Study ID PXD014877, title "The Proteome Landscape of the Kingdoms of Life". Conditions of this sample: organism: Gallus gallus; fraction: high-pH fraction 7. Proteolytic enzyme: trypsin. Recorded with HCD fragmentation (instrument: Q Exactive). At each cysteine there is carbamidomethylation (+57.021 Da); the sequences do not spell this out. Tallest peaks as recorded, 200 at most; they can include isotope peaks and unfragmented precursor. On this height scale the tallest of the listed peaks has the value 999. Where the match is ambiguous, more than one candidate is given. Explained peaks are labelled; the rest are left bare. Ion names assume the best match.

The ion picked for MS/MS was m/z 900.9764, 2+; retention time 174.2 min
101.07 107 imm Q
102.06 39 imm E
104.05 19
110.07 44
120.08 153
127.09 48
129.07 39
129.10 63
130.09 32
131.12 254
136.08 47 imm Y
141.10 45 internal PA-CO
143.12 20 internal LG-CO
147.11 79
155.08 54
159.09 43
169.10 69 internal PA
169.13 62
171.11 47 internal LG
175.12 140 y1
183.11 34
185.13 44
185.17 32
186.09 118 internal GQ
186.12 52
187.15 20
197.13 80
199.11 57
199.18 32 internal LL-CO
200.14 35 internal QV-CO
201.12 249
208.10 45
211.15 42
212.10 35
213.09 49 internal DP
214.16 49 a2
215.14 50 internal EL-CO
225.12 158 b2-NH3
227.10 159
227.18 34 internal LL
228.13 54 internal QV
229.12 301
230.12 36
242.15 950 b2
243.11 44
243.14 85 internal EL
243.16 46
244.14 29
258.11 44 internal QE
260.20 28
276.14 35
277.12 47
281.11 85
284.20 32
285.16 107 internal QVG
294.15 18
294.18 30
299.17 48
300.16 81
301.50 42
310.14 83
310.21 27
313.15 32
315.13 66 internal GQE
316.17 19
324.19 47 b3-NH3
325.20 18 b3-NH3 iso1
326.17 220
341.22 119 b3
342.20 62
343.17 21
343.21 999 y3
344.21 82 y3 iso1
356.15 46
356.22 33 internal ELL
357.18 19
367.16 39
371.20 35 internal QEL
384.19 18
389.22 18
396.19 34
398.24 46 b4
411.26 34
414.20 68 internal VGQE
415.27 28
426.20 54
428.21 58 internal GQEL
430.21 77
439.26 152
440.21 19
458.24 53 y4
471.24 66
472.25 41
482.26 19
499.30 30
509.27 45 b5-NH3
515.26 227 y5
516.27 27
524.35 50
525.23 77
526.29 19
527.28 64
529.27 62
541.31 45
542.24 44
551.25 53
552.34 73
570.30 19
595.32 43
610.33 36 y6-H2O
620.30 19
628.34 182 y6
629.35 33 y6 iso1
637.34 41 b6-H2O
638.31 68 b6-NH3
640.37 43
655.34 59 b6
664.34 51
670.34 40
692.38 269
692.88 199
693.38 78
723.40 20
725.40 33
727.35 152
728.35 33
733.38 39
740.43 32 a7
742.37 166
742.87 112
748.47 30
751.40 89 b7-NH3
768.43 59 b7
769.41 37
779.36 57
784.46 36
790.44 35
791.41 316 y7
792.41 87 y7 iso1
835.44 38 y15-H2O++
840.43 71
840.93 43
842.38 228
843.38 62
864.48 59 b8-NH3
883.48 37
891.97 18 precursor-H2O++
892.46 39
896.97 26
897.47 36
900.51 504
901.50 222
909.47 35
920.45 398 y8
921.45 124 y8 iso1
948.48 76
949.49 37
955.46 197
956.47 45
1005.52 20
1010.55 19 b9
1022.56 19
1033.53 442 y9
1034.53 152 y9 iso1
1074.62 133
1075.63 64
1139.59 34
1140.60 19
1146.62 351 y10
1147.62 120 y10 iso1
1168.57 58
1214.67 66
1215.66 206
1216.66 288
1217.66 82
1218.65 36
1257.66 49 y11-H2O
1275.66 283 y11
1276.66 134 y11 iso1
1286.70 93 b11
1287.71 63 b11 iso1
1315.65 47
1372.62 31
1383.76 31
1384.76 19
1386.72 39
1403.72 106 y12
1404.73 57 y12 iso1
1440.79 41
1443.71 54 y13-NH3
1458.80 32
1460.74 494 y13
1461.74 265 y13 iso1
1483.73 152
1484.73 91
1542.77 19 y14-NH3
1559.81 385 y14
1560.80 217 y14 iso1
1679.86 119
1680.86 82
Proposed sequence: LQVGQELLEYLGDPAR, confident
PTMs: none | Chemical formula: C80H129N21O26 | Theoretical neutral mass: 1799.9418 Da | Precursor mass error: -2.0 ppm | Bond coverage: 13 of 15 | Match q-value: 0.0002 | Protein's organism: Gallus gallus | Order taken from the database: L1-Q2, P14-A15